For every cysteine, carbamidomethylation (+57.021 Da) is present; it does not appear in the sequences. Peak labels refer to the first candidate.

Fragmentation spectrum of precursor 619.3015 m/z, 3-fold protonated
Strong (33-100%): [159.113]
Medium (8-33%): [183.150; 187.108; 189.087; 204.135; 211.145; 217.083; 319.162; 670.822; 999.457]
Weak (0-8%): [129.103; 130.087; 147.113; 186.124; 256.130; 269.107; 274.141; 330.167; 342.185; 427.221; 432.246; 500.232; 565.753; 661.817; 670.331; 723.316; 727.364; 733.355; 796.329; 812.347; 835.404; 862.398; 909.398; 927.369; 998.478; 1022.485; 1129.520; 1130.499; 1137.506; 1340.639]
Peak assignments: y1-H2O 129.103; y1-NH3 130.087; y1 147.113; a2 159.113; LP-CO internal 183.150; y2-H2O 186.124; b2 187.108; SE-CO internal 189.087; y2 204.135; LP internal 211.145; SE internal 217.083; b3-H2O 256.130; MH internal 269.107; b3 274.141; y3 319.162; SEL internal 330.167; PIM internal 342.185; SELP internal 427.221; y4 432.246; y8 2+ 500.232; y9 2+ 565.753; y11-H2O 2+ 661.817; y11 2+ 670.822; PIMHQ[Deamidated]D internal 723.316; y12 2+ 727.364; y6 733.355; y14 2+ 835.404; y7 862.398; y8 999.457; y9 1130.499; y11 1340.639
Sequence: SVSELPIMHQ[Deamidated]DWLN[Deamidated]GK
How sure: 99%
Modifications: deamidation on Q10 and deamidation on N14
Calculated mass: 1854.8822 Da
Mass error: +0.3 ppm
Intensity explained: 93%
Backbone bonds with an ion: 12 of 15
Precursor neutral mass: 1854.883 Da

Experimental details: Digest: trypsin. The mass spectrometer used was Q Exactive HF, with HCD as the fragmentation method.